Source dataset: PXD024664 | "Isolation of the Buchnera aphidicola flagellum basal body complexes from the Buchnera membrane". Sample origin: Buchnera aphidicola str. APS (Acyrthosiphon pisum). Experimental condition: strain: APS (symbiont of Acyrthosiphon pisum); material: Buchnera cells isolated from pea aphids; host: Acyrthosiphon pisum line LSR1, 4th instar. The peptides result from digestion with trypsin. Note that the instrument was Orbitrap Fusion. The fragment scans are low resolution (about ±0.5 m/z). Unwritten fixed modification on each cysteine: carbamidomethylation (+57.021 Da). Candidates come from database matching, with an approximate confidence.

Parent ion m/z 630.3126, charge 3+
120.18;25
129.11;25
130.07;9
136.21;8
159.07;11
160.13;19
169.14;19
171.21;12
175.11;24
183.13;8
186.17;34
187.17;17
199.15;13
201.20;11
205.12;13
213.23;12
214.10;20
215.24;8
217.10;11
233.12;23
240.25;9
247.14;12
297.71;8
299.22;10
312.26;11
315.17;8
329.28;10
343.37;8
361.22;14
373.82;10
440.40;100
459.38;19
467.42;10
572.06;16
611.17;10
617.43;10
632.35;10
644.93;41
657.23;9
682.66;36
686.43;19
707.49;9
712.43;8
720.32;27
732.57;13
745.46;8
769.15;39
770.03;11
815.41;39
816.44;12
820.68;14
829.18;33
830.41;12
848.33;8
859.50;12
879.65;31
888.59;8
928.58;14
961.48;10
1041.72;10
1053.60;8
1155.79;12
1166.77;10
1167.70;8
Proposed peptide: MTDEEKNLIENLFHR [almost certain]
Mods: none; Backbone bonds with an ion: 10 of 14; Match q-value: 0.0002; Protein: Uncharacterized protein BU181 (BU181, P57278); Location: 1-15; Measured neutral mass: 1887.916 Da
Assigned peaks: imm. F 120.18, y1 175.11, a2 205.12, b2 233.12, y2 312.26, y3 459.38, y5 686.43, y6 815.41, y6+i 816.44, y13^2 829.18, b7 848.33, y14^2 879.65, y7 928.58, b8 961.48, y8 1041.72, y9 1155.79